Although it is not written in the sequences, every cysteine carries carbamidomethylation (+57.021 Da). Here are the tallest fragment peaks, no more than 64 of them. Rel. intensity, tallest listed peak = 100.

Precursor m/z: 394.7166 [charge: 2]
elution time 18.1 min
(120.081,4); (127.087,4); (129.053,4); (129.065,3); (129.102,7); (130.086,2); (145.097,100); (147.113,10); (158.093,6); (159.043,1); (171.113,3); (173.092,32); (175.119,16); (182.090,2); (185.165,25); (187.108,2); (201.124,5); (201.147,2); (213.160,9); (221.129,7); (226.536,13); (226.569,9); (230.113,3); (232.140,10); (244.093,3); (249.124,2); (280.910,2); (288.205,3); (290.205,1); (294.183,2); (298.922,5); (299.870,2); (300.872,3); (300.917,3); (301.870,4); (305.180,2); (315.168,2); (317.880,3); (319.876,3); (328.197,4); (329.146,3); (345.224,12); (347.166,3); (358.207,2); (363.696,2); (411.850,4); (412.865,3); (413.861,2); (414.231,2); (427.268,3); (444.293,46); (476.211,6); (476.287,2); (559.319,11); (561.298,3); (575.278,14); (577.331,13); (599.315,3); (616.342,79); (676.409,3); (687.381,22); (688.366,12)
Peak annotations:
129.065	int. AG
145.097	a2
158.093	y1-NH3
171.113	int. GL
173.092	b2
175.119	y1
230.113	b3
244.093	int. AGD
288.205	y2
328.197	y3-NH3
329.146	int. GDVG
345.224	y3
427.268	y4-NH3
444.293	y4
559.319	y5
599.315	y6-NH3
616.342	y6
687.381	y7
Shortlist:
1. TAGDVGLR: 99%
Modified residues: none
Error: -0.2 ppm
Bonds covered: 7 of 7
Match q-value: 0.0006

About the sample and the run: Organism(s): Fomitopsis pinicola. Shotgun proteomics compared the brown-rot fungus Fomitopsis pinicola grown in solid-state culture on pine wood under normoxia (air) and anoxia (nitrogen). The aim was to characterise the molecular changes, including wood-degrading enzymes, induced by each atmosphere. Cleavage enzyme: trypsin. Measured on Orbitrap Exploris 480.